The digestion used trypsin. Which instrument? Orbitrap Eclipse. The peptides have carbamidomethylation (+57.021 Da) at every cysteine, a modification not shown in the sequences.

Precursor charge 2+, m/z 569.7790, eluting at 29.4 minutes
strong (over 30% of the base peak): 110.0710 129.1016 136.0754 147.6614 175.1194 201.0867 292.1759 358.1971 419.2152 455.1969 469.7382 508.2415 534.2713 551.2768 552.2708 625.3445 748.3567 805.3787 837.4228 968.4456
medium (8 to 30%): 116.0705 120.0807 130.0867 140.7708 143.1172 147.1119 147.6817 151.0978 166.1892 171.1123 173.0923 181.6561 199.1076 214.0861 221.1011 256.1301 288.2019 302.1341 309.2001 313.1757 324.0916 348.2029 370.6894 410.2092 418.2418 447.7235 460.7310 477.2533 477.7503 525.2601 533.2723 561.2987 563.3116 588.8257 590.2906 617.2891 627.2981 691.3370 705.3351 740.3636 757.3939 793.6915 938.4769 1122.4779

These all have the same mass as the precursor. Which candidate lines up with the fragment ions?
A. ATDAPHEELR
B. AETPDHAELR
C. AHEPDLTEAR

Candidate B: AETPDHAELR. Number of matched b and y ions: 3 for A, 12 for B and 1 for C.

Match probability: 0.99
Peak assignments: y1 175.1194; y2 288.2019; y5 625.3445; y5²⁺ 313.1757; y6 740.3636; y6²⁺ 370.6894; y7 837.4228; y7²⁺ 419.2152; y8 938.4769; y8²⁺ 469.7382; b2 201.0867; b3 302.1341; y7-H2O²⁺ 410.2092; y8-H2O²⁺ 460.7310; y9-H2O²⁺ 525.2601; a2 173.0923; imm(H) 110.0710